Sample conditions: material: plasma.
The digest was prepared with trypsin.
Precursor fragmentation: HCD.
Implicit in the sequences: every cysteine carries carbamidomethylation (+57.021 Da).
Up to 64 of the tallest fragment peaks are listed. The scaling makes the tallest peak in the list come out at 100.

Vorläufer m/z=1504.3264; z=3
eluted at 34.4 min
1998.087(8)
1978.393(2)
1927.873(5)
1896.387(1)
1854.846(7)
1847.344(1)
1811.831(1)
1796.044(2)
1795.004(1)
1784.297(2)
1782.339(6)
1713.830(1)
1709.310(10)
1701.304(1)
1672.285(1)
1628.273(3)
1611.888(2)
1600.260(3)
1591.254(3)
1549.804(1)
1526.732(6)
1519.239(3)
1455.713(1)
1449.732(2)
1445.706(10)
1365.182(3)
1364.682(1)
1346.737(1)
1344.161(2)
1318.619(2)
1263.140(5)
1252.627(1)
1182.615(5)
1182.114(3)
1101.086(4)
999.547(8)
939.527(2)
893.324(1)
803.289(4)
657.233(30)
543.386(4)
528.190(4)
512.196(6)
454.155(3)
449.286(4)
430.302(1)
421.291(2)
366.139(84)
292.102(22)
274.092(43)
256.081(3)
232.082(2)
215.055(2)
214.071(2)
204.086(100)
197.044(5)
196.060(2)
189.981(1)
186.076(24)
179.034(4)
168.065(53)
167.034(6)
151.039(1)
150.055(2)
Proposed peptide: VVLHPN[Glycan:HexNAc5Hex6Fuc1NeuAc2]YSQVDIGLIK, good
Modifications: an N-glycan of composition HexNAc5Hex6Fuc1NeuAc2 on N6 | Monoisotopic mass: 4509.9665 Da | Share of listed intensity explained: 78% | Backbone bonds with an ion: 3 of 15 | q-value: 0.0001 | Precursor neutral mass: 4509.957 Da
Peak labels: 168.07 is HexNAc-2H2O | 186.08 is HexNAc-H2O | 204.09 is HexNAc | 274.09 is NeuAc-H2O | 292.10 is NeuAc | 366.14 is HexHexNAc | 421.29 is a4+ | 430.30 is y4+ | 449.29 is b4+ | 512.20 is HexHexNAcFuc | 528.19 is Hex2HexNAc | 543.39 is y5+ | 657.23 is HexHexNAcNeuAc | 999.55 is Y1++ | 1101.09 is Y2++ | 1182.11 is Y3++ | 1182.62 is Y3++ isotope | 1252.63 is b11+ | 1263.14 is Y4++ | 1344.16 is Y5++ | 1346.74 is y12+ | 1795.00 is Y0+ | 1998.09 is Y1+